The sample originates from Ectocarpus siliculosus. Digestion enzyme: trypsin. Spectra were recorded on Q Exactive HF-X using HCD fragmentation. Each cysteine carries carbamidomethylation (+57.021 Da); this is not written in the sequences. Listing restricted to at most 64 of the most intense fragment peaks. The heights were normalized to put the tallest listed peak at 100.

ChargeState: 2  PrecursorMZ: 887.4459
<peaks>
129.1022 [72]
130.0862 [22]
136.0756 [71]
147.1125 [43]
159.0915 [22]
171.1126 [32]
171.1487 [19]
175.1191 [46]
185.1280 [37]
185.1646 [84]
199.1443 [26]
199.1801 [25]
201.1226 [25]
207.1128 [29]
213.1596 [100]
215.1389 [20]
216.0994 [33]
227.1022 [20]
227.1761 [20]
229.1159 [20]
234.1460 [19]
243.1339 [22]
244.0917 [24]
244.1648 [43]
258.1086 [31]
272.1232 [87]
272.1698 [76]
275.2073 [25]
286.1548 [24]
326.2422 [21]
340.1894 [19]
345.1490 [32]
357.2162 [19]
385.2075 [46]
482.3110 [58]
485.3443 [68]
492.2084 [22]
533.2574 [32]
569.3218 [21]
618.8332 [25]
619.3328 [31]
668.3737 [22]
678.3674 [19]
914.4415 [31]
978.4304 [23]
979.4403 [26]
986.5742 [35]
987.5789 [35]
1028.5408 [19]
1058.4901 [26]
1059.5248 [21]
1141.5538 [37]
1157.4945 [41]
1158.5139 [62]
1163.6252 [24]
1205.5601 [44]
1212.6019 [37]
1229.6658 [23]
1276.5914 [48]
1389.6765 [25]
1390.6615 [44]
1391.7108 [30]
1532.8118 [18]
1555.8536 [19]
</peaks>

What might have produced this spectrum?
GDVLLAFEM[Oxidation]NGEPIPR (0.99)

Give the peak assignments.
| m/z | ion |
|---|---|
| 175.12 | y1 |
| 272.12 | b3 |
| 272.17 | y2 |
| 326.24 | int(VLL) |
| 385.21 | b4 |
| 482.31 | y4 |
| 569.32 | b6 |
| 668.37 | y6 |
| 1058.49 | y9 |
| 1141.55 | y10-CH4SO |
| 1205.56 | y10 |
| 1212.60 | y11-CH4SO |
| 1276.59 | y11 |
| 1389.68 | y12 |

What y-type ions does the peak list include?
y1, y2, y4, y6, y9, y10, y11 and y12.

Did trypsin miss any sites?
No missed cleavages.